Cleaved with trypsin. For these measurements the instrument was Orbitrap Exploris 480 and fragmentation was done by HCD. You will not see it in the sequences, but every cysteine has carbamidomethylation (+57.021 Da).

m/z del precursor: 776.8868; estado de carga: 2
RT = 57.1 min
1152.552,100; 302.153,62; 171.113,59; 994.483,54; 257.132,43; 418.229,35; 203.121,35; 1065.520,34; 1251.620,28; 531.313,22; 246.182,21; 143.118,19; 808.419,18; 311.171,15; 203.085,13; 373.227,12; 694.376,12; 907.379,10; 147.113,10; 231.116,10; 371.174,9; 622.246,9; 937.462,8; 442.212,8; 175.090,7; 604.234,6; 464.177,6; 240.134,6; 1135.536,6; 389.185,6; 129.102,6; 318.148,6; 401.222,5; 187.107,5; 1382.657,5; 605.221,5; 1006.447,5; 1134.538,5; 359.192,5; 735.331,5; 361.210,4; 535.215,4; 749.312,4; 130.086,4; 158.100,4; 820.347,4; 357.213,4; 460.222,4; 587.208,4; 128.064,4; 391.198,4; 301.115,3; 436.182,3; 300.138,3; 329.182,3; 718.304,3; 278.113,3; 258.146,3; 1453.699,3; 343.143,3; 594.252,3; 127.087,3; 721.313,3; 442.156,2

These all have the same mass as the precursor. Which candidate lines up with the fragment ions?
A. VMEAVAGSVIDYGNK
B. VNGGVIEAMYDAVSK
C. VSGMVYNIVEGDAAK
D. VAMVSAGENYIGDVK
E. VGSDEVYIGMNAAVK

VAMVSAGENYIGDVK (D).

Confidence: confident
Peak labels: 129.102 y1-H2O, 130.086 y1-NH3, 143.118 a2, 147.113 y1, 171.113 b2, 175.090 internal AM-CO, 187.107 internal VS, 203.085 internal AM, 203.121 internal MV-CO, 231.116 internal MV, 240.134 internal VSA-H2O, 246.182 y2, 258.146 internal VSA, 278.113 internal NY, 300.138 internal MVS-H2O, 301.115 internal GEN, 302.153 b3, 318.148 internal MVS, 361.210 y3, 373.227 a4, 389.185 internal AMVS, 391.198 internal NYI, 401.222 b4, 418.229 y4, 464.177 internal GENY, 531.313 y5, 694.376 y6, 808.419 y7, 937.462 y8, 994.483 y9, 1065.520 y10, 1134.538 y11-H2O, 1135.536 b11, 1152.552 y11, 1251.620 y12, 1382.657 y13, 1453.699 y14